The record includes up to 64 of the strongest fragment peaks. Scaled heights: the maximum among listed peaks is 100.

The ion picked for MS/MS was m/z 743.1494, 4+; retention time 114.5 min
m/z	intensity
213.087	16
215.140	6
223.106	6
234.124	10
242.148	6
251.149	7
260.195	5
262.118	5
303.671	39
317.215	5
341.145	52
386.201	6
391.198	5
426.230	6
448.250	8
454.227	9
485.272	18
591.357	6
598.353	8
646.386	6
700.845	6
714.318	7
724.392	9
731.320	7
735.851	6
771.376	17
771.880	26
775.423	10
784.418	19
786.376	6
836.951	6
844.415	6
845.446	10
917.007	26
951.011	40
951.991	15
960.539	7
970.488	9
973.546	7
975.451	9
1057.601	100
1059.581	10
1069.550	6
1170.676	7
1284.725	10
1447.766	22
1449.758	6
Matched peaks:
ion	m/z
y4	448.250
y6 +VV	646.386
y7 +E	775.423
y9 +GK	960.539
y10 +P	1057.601
y11 +L	1170.676
y12 +N	1284.725
y13 +Y	1447.766
y13++	724.392
y17++	951.011
b4	386.201
b5 +V	485.272
b6 +I	598.353
b8 +AD	784.418
b9 +W	970.488
b10 +V	1069.550
int. PD	213.087
int. IQ	242.148
int. PDQ	341.145
int. IYN	391.198
int. PDQI	454.227
Proposed sequence: SGIQVIADWVPDQIYNLPGKEVVTATR
Conf.: firm
Modifications: none | Calculated mass: 2968.5658 Da | Error: +0.9 ppm | Backbone bonds with an ion: 14 of 26 | Protein: Glucosyltransferase-S (gtfD, P49331) | Residues: 953-979

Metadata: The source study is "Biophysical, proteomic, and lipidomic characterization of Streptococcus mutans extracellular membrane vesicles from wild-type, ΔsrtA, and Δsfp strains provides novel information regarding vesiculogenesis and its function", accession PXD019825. Organism of origin: Streptococcus mutans serotype C. Recorded for this sample: material: cytoplasmic membrane; medium: Terleckyj defined medium; genotype: wild type. Protease used: trypsin. Tandem mass spectra were obtained on Q Exactive HF.